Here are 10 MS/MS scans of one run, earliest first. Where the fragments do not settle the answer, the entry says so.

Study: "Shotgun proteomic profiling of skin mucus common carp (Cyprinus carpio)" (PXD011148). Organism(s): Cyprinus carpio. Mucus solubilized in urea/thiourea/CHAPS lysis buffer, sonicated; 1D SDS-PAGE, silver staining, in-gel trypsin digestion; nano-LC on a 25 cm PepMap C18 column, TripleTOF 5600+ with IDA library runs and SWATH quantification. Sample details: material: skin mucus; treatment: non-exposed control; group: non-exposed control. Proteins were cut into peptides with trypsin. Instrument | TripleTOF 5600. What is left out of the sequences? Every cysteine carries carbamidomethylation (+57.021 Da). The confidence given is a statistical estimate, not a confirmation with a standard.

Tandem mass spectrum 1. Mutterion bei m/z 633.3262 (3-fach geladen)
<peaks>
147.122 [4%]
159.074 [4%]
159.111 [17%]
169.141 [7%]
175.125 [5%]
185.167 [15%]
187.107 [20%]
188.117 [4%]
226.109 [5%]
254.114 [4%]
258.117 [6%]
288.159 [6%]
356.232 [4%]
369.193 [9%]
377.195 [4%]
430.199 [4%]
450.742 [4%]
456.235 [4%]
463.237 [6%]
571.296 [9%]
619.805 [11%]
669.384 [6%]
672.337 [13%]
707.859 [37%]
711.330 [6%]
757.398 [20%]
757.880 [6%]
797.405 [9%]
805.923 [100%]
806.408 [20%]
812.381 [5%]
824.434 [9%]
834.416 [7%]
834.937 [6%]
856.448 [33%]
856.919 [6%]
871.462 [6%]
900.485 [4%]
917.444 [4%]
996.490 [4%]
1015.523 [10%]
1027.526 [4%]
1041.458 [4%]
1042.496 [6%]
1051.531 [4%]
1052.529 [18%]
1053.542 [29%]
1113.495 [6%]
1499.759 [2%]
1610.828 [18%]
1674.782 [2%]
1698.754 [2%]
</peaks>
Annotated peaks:
  900.49 y7
  1015.52 y8 +D
  672.34 y11++ +NVD
  707.86 y12++ +A
  757.40 y13++ +V
  1610.83 y14 +P
  805.92 y14++
  856.45 y15++ +T
  571.30 y15+++
  187.11 b2 +SV
  288.16 b3 +T
  797.41 y14-NH3++
  159.11 a2
Best hit: SVTPVANVDDREKPNTR
Conf.: 0.90

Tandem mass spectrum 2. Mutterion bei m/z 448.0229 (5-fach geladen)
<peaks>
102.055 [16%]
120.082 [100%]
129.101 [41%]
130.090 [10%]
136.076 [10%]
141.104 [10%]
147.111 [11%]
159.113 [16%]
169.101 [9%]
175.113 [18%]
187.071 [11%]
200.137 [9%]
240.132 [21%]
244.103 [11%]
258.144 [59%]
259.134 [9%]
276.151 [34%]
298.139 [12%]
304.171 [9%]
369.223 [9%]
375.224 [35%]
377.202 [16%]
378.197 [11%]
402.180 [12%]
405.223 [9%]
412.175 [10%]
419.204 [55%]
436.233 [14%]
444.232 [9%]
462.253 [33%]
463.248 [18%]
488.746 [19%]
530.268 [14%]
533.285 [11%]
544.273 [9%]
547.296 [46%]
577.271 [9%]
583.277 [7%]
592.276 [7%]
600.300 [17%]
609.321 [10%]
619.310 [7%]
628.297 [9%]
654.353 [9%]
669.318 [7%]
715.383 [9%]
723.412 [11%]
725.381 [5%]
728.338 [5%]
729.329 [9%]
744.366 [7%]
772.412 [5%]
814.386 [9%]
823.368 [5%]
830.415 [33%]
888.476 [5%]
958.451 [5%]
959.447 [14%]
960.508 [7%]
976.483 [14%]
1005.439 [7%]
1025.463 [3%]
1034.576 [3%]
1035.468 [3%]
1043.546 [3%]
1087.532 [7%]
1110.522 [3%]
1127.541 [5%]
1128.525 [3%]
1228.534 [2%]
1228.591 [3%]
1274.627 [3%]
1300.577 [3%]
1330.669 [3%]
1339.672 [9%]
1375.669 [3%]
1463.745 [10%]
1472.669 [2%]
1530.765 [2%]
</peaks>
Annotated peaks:
  147.11 y1 +K
  276.15 y2 +E
  375.22 y3 +V
  462.25 y4 +S
  609.32 y5 +F
  304.17 b2 +RF
  419.20 b3 +D
  547.30 b4 +K
  715.38 b6 +PA
  830.42 b7 +D
  959.45 b8 +E
  1087.53 b9 +K
  544.27 b9++
  814.39 b15++
  592.28 b16+++ +F
  129.10 y1-H2O
  258.14 y2-H2O
  259.13 y2-NH3
  1035.47 y10-NH3
  958.45 y18-NH3++
  402.18 b3-NH3
  530.27 b4-NH3
  619.31 b11-H2O++
  187.07 AD internal
  298.14 PAE internal
  102.06 imm(E)
  120.08 imm(F)
Best hit: RFDKPADEKPAEGGEFSVEK
Conf.: 0.99

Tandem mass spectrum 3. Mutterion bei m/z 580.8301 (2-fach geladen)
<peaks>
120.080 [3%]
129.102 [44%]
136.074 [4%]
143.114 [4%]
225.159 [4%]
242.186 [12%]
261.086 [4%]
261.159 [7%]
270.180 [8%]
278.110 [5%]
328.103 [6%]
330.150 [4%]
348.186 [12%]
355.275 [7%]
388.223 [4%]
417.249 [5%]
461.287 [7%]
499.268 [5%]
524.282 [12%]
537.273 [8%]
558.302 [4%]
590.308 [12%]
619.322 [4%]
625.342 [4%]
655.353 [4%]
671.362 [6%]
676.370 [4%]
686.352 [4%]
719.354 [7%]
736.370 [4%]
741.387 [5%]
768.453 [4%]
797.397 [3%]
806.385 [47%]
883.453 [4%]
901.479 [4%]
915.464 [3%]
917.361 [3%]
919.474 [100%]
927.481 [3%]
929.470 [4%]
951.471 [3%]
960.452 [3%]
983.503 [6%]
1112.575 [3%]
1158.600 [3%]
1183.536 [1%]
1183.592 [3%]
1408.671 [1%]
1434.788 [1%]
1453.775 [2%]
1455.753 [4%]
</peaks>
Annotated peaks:
  261.16 y3 +GGK
  348.19 y4 +S
  590.31 y6 +EL
  719.35 y7 +E
  806.39 y8 +S
  919.47 y9 +L
  524.28 y10++ +K
  242.19 b2 +LK
  355.28 b3 +L
  129.10 y1-H2O
  901.48 y9-H2O
  225.16 b2-NH3
  499.27 b10-NH3++
Best hit: LKLSEELSGGK
Conf.: 0.99

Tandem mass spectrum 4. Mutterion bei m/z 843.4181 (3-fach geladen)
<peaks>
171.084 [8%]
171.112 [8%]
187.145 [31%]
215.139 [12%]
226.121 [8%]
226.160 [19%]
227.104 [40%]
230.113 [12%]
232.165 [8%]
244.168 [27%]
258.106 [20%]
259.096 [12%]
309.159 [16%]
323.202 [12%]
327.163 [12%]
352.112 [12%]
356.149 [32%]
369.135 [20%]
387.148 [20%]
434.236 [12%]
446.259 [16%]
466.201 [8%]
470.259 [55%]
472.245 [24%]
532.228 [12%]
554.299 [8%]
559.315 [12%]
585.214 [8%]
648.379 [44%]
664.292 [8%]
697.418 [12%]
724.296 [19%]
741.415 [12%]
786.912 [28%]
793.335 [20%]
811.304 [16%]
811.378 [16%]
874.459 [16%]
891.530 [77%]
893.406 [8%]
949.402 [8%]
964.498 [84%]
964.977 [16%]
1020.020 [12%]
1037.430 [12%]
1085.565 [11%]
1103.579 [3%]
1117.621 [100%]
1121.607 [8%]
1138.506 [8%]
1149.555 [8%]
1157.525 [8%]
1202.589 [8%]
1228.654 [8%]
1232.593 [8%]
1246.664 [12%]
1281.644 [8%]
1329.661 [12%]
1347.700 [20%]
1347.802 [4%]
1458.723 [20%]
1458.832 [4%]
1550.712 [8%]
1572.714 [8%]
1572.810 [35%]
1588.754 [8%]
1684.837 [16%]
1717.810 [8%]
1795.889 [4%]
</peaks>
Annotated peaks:
  244.17 y2 +PK
  470.26 y4 +PE
  697.42 y6 +KV
  891.53 y8 +PP
  1117.62 y10 +PE
  559.32 y10++
  1246.66 y11 +E
  1347.70 y12 +T
  1572.81 y14 +PQ
  786.91 y14++
  964.50 y17++ +PEE
  215.14 b2 +TL
  472.25 b4 +QE
  1228.65 y11-H2O
  1458.72 y13-NH3
  1684.84 y15-NH3
  1020.02 y18-H2O++
  187.15 a2
  227.10 EP internal
  230.11 QT internal
  258.11 QE internal
  327.16 PQT internal
  387.15 QEE internal
Best hit: TLQEEPEEPQTEPEPPKVPEPK
Conf.: 0.99

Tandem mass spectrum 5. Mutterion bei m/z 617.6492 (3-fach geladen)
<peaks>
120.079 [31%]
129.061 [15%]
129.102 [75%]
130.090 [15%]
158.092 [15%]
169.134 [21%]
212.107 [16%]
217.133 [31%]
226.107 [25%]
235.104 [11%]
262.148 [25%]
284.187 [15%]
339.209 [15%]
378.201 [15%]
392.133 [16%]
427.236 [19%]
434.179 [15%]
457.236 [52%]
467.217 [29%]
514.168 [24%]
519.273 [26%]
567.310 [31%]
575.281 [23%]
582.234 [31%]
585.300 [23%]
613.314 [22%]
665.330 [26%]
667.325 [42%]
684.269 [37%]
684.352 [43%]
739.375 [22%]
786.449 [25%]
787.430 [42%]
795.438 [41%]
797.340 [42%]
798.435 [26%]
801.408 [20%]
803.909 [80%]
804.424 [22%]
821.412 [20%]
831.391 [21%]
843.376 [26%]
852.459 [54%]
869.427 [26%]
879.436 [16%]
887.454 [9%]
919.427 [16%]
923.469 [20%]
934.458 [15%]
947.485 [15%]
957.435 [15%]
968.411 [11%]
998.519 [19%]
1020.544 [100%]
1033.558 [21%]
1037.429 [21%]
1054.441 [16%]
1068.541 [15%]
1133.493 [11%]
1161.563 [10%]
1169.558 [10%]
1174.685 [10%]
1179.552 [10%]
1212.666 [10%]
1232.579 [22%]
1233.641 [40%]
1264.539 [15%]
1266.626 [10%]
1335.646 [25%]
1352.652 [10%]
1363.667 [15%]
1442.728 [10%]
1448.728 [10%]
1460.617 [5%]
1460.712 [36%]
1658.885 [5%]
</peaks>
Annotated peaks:
  795.44 y7
  852.46 y8 +G
  923.47 y9 +A
  1020.54 y10 +P
  1266.63 y12 +VM(ox)
  457.24 b4
  585.30 b5 +Q
  831.39 b7 +VM(ox)
  129.10 y1-H2O
  575.28 y11-H2O++
  120.08 imm(F)
Best hit: NTQIQVM(ox)PAGGETTLFK
Conf.: 0.90

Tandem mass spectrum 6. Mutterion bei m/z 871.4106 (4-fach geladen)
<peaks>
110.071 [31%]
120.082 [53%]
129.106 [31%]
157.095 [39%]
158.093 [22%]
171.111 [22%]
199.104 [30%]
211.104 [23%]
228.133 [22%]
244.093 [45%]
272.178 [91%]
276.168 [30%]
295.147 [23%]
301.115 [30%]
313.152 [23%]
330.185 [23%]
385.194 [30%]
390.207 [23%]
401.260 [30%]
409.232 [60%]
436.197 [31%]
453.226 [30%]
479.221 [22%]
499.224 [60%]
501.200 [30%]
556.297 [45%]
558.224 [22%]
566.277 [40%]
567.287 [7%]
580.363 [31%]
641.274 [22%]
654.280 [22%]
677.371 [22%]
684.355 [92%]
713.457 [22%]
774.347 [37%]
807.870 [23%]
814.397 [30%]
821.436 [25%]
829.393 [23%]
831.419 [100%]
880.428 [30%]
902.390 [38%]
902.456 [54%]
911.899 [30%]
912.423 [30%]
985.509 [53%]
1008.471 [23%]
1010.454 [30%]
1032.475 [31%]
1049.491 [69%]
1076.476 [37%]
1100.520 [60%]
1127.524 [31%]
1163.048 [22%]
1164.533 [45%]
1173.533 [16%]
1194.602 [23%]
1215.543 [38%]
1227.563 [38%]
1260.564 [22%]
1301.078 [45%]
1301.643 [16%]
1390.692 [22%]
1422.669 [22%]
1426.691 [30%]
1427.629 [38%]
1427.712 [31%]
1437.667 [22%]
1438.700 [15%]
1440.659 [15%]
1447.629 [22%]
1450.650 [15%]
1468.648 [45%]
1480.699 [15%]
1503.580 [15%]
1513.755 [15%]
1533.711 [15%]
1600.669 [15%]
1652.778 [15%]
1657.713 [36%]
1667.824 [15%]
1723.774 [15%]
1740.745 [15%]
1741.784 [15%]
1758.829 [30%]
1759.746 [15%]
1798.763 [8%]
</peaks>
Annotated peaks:
  409.23 y3 +HPR
  556.30 y4 +F
  684.36 y5 +Q
  831.42 y6 +F
  902.46 y7 +A
  1049.49 y8 +M(ox)
  1164.53 y9 +D
  911.90 y16++
  1163.05 y20++
  1227.56 y21++ +E
  1301.08 y22++ +F
  1010.45 y26+++
  1076.48 y28+++ +PT
  157.10 b2 +GV
  158.09 y1-NH3
  814.40 y6-NH3
  1032.48 y8-NH3
  1100.52 y9-CH4SO
  1215.54 y10-CH4SO
  301.12 NAD internal
  313.15 PTN internal
  110.07 imm(H)
  120.08 imm(F)
Best hit: GVVPTNADQFEINFKTGPSSNDDM(ox)AFQFHPR
Conf.: 0.90

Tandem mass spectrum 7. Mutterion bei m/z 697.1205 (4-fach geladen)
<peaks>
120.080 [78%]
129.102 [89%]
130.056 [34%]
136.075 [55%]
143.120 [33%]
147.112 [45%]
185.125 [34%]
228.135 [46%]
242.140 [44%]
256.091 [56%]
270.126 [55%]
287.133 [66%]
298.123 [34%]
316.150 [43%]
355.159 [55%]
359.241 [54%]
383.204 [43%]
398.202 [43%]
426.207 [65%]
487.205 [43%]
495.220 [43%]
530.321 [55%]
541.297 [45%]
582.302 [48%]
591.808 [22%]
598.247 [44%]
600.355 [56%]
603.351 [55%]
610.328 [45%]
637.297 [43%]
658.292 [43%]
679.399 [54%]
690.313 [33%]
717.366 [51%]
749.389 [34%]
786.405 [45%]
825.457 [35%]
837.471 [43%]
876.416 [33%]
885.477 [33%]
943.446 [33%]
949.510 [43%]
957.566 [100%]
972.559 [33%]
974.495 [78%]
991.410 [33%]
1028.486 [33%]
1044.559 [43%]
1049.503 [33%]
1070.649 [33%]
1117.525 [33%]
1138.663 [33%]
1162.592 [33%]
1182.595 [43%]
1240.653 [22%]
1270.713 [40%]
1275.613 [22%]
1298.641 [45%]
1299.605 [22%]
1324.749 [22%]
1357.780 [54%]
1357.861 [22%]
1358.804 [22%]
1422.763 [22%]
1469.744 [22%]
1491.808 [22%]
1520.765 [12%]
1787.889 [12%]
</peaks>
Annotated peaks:
  147.11 y1 +K
  530.32 y5
  957.57 y9
  1070.65 y10 +L
  600.36 y11++ +E
  1270.71 y12 +A
  1357.78 y13 +S
  679.40 y13++
  129.10 y1-H2O
  949.51 y18-NH3++
Best hit: EAALNTALSENNSLSAELADLKAQLAK
Conf.: 0.90

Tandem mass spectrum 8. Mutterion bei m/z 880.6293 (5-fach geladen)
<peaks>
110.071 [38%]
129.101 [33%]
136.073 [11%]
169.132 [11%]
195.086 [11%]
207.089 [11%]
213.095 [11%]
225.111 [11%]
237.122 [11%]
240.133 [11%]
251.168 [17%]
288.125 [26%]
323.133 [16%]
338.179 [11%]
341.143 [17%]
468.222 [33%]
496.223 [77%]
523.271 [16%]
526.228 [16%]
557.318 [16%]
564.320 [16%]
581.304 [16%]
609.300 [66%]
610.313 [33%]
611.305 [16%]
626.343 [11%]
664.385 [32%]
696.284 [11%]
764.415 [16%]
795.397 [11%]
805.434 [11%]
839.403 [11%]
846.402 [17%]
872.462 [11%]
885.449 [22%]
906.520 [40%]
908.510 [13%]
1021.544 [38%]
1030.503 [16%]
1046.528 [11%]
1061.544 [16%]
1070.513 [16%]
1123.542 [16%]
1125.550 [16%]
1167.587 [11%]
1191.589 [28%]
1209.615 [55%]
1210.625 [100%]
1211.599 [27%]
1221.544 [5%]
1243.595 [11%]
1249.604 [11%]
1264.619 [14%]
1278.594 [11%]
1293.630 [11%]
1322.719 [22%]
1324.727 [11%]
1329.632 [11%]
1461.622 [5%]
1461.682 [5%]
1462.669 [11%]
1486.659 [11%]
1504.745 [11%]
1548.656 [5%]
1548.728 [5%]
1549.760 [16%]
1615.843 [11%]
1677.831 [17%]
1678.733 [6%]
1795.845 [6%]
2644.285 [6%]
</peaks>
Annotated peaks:
  664.39 y5
  906.52 y7 +EL
  1021.54 y8 +D
  1209.62 y10 +ST
  1322.72 y11 +I
  496.22 b5
  609.30 b6 +I
  805.43 b8 +PV
  1249.60 b22++
  1191.59 y10-H2O
  341.14 b4-H2O
  1461.68 b27-H2O++
  468.22 a5
  110.07 imm(H)
Best hit: (ac)-AGTSHIPVEEMEELREAFSKVDVDGNGHISTDELTQLFR
Conf.: 0.60

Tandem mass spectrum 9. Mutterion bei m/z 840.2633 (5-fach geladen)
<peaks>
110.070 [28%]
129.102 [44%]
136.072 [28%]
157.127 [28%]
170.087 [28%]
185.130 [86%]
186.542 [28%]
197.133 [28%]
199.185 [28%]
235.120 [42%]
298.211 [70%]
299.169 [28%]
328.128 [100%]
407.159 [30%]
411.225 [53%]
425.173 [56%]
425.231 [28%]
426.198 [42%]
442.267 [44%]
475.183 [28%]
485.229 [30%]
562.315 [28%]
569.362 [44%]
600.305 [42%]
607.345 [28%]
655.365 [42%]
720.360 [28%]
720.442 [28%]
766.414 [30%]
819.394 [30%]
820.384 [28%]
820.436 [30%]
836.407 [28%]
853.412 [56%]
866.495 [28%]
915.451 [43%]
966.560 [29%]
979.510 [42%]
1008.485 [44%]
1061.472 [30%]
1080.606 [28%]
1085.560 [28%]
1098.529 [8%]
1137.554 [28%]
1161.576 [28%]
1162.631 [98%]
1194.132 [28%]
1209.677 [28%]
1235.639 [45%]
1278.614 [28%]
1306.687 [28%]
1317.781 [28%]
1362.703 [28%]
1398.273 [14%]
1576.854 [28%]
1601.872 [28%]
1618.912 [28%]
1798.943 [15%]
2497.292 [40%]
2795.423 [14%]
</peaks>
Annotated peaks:
  328.13 y3 +HDG
  425.17 y4 +P
  853.41 y8
  1162.63 y11 +PVL
  1618.91 y15
  866.50 y16++ +I
  185.13 b2 +LA
  298.21 b3 +L
  407.16 y4-H2O
  720.36 y7-H2O
  1601.87 y15-NH3
  442.27 ITNI internal
  110.07 imm(H)
Best hit: LALLGAYGHYLRPYVGEHLDKVITNIKPVLDTVLPHDG
Conf.: 0.60

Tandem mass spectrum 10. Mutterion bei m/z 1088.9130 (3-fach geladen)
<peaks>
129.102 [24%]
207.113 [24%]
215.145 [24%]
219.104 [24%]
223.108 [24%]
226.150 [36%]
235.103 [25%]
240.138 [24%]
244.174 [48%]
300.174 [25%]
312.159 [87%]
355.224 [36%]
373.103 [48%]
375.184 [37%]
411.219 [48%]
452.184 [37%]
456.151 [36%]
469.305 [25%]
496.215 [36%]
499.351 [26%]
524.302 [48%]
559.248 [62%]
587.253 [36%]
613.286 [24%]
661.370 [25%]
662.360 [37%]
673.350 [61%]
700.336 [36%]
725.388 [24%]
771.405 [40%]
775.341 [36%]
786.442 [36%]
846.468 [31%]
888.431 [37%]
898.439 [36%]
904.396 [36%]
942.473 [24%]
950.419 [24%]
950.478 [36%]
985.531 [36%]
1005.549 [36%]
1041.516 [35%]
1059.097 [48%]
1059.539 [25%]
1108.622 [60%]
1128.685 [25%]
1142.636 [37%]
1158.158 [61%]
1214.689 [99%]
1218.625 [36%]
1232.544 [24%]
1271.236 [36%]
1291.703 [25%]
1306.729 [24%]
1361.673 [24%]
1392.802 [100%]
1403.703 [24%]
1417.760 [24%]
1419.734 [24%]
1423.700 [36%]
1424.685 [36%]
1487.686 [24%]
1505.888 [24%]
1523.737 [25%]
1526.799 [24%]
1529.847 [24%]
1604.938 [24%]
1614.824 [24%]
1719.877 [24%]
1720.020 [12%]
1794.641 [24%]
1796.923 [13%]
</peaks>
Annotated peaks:
  1128.69 y10
  1392.80 y12 +TY
  1505.89 y13 +L
  1604.94 y14 +V
  1059.10 y19++
  1108.62 y20++ +V
  1158.16 y21++ +V
  1214.69 y22++ +I
  1271.24 y23++ +L
  1005.55 y27+++
  950.42 b8
  129.10 y1-H2O
  223.11 a2
  312.16 PVD internal
  587.25 PDCTL internal
  700.34 PDCTLI internal
Best hit: YSPDCTLIVVSNPVDVLTYVTWKLSGLPK
Conf.: 0.90